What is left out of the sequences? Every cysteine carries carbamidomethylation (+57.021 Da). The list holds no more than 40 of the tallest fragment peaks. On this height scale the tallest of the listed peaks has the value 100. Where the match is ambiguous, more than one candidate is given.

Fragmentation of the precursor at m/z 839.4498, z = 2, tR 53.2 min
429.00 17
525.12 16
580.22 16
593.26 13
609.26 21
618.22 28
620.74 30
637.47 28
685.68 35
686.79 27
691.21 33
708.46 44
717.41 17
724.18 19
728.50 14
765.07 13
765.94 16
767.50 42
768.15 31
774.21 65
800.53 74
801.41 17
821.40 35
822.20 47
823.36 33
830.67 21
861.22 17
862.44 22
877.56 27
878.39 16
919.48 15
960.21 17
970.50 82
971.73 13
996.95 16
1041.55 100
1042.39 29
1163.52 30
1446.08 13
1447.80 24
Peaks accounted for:
y(7)	685.68
y(8)	800.53
y(10)	970.50
y(11)	1041.55
y(15)²⁺	765.94
b(5)	637.47
b(6)	708.46
b(11)	1163.52
a(5)	609.26
p-H2O²⁺	830.67
y(8) isotope	801.41
y(11) isotope	1042.39
Call: FNFDIAGLDGIALVGR
Estimated confidence: 90%
PTMs: none | Chemical formula: C77H120N20O22 | Calculated monoisotopic mass: 1676.8886 Da | Precursor error: -2.1 ppm | Cleavages seen: 6 of 15 | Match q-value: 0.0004 | Source protein: D-lactate dehydrogenase (ldhA, A0A136WBX3) | Residues: 130-145 | Species: Anaerotignum neopropionicum | Precursor neutral mass: 1676.885 Da

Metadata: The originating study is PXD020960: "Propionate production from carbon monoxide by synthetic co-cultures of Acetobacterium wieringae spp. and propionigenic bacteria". Organisms in this study: Acetobacterium wieringae and Anaerotignum neopropionicum DSM 3847. Sample details: strain: Acetobacterium wieringae strain JM + Anaerotignum neopropionicum DSM 3847; material: cell pellet; treatment: carbon monoxide with 20 mM acetate; medium: basal medium with 1 mM formate, 0.1 g/L yeast extract, 20 mM acetate, CO/N2/CO2 (50:30:20) headspace; time: day 15; extract: SDS lysate, in-gel trypsin digest; fraction: gel slice 1. Proteolysis was carried out with trypsin. Fragmentation was carried out by CID, with LTQ Orbitrap as the instrument. MS2 resolution: low (0.5 m/z tolerance).